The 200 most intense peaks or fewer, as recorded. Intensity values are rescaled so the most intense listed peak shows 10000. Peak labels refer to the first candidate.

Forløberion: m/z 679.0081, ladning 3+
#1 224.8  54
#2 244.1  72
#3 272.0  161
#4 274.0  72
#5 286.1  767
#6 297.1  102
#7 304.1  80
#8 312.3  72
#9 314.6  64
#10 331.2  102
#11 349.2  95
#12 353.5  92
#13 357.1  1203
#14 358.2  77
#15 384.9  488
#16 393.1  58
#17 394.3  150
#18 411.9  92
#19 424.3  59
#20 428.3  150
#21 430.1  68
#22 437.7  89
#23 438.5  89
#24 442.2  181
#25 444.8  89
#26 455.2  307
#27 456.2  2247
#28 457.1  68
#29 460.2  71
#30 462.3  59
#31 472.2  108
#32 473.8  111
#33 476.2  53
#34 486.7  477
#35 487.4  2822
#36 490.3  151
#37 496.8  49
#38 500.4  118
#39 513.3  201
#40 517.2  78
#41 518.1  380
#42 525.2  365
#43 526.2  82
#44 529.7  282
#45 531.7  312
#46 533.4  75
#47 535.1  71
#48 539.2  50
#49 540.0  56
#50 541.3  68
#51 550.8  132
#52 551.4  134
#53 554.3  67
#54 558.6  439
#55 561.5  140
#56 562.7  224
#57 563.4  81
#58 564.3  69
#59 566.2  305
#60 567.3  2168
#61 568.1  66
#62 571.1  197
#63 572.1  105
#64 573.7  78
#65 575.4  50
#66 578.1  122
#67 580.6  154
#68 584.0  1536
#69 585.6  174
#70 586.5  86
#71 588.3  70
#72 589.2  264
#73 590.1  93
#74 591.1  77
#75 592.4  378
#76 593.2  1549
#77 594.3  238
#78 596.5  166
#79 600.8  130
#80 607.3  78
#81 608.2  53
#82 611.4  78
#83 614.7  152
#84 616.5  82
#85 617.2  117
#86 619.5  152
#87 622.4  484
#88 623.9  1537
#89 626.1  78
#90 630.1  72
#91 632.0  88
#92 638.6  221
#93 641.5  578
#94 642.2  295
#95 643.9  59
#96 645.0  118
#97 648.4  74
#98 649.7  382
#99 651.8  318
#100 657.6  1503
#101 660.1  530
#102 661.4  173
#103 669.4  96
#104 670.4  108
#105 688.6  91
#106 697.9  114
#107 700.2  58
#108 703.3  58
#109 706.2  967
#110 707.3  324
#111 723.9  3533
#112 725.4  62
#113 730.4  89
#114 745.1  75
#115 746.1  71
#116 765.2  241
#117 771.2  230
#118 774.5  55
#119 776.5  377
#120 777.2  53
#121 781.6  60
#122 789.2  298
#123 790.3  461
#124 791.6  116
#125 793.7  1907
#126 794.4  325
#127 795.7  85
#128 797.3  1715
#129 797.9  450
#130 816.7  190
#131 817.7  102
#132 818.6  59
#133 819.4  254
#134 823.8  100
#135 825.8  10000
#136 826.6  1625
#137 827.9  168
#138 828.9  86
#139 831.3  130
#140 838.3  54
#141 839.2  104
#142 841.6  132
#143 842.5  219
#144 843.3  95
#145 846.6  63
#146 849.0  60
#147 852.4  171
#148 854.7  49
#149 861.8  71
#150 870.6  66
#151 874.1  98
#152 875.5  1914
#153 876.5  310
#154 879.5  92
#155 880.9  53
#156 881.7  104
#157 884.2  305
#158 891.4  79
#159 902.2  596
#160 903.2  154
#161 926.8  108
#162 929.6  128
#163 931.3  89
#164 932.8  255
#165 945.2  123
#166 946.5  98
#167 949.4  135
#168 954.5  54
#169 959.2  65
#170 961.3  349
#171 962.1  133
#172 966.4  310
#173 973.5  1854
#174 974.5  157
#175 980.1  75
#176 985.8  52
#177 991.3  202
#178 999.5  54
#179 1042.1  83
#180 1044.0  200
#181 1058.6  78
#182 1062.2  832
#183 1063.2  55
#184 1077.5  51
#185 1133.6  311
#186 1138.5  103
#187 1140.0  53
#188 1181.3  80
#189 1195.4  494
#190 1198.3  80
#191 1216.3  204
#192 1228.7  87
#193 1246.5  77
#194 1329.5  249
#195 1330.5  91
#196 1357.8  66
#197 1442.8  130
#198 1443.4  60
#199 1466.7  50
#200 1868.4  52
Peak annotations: 789.2 y7; 973.5 y9; 487.4 y9²⁺; 1329.5 y12; 961.3 y17²⁺; 641.5 y17³⁺; 357.1 b3; 706.2 b6; 991.3 b8; 1062.2 b9; 531.7 b9²⁺; 1133.6 b10; 567.3 b10²⁺; 623.9 b11²⁺; 525.2 b5-H2O; 358.2 b3 13C; 526.2 b5-H2O 13C; 707.3 b6 13C; 974.5 y9 13C; 1063.2 b9 13C; 1330.5 y12 13C
Best match: LDQGEYERAAIDAVDNKK (prob. 0.85); alternatively anything else (prob. 0.15)
Mods: none
Formula: C86H139N25O32
Calculated monoisotopic mass: 2034.0018 Da
Error: +0.3 ppm
Matched intensity: 22%
Cleavages seen: 7 of 17
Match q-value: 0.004
From protein: Ankyrin repeat and IBR domain-containing protein 1 (ANKIB1, Q9P2G1)
Location: 128-145
Protein's organism: Homo sapiens
Observed mass: 2034.002 Da
Residues whose order the peaks leave open: D2-Q3, G4-Y6, E7-R8, D12-K18

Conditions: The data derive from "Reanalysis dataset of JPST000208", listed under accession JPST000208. The sample was sourced from Homo sapiens. For digestion, trypsin was used. Run on LTQ Orbitrap Velos. Expect fragment mass errors of up to 0.5 m/z.